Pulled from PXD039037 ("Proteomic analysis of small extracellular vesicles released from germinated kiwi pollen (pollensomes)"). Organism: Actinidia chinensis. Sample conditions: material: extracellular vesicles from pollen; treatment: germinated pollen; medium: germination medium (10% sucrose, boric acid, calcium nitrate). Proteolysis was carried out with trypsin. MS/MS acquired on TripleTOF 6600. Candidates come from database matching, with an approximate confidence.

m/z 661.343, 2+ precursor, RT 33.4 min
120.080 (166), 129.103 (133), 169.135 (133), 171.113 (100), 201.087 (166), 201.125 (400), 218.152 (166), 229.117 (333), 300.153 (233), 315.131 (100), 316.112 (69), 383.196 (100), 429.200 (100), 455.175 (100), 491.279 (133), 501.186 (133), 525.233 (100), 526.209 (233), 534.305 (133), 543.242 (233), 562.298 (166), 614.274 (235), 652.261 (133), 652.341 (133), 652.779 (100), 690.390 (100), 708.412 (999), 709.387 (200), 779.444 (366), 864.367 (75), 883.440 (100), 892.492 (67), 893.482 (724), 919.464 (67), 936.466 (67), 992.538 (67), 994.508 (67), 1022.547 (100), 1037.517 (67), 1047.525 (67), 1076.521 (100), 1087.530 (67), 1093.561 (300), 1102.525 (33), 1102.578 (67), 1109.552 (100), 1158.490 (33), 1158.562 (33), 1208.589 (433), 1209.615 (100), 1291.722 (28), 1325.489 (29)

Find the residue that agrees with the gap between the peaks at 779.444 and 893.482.
Gap: 114.038 | Match: asparagine (N) | Residue mass: 114.043

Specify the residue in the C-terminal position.
Lysine, i.e. K.

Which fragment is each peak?
y2+ at 218.152 | y6+ at 708.412 | y7+ at 779.444 | y8+ at 893.482 | y9+ at 1022.547 | y10+ at 1093.561 | y11+ at 1208.589 | b2+ at 229.117 | b3+ at 300.153 | b4+ at 429.200 | b5+ at 543.242 | b6+ at 614.274 | y1-H2O+ at 129.103 | y10-NH3+ at 1076.521 | b5-H2O+ at 525.233 | b5-NH3+ at 526.209 | b10-NH3+ at 1087.530 | b11-NH3+ at 1158.562 | a2+ at 201.125 | prec-H2O++ at 652.341 | internal VA at 171.113 | internal AE at 201.087 | internal AEN at 315.131 | internal DAE at 316.112 | internal PFFVA at 562.298 | immonium F at 120.080

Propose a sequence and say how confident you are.
LDAENAPFFVAK
Confidence in the match: 99%

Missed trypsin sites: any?
None present.

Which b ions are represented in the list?
b2, b3, b4, b5 and b6.